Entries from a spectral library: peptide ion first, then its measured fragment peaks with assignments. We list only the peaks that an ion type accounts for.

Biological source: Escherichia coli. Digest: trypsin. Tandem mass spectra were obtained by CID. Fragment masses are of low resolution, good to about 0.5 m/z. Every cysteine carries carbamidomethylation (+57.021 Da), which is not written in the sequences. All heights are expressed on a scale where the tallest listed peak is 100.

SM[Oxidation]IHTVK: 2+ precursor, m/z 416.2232
686.2, 6% = b6 M+1
685.2, 10% = b6
668.2, 2% = b6-H2O M+1
667.2, 11% = b6-H2O
598.3, 10% = y5 M+1
597.2, 36% = y5
586.2, 5% = b5
484.2, 13% = y4
466.2, 2% = y4-H2O
407.3, 100% = prec-H2O++
347.1, 14% = y3
320.1, 2% = a3
246.1, 3% = y2
235.1, 10% = b2
229.1, 3% = y2-NH3
147.1, 6% = y1
Confidence: 99%

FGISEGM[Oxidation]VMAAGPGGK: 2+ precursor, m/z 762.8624
1208.4, 29% = y13 M+1
1207.4, 67% = y13
1167.3, 21% = b12
1120.3, 39% = y12
1111.3, 12% = b11 M+1
1110.3, 43% = b11
1039.3, 30% = b10
992.3, 38% = y11 M+1
991.4, 92% = y11
968.4, 19% = b9
950.3, 15% = b9-H2O
934.4, 23% = y10
837.2, 23% = b8
819.3, 14% = b8-H2O
788.3, 16% = y9 M+1
787.3, 43% = y9
753.8, 90% = prec-H2O++
738.2, 25% = b7
689.3, 31% = y8 M+1
688.2, 100% = y8
660.8, 55% = y14++
604.3, 33% = y13++
563.1, 13% = a6
558.1, 16% = y7 M+1
557.2, 88% = y7
534.2, 16% = b5
516.2, 23% = b5-H2O
487.1, 14% = y6 M+1
486.2, 59% = y6
415.2, 71% = y5
405.0, 12% = b4
387.1, 12% = b4-H2O
358.1, 19% = y4
Confidence: 99%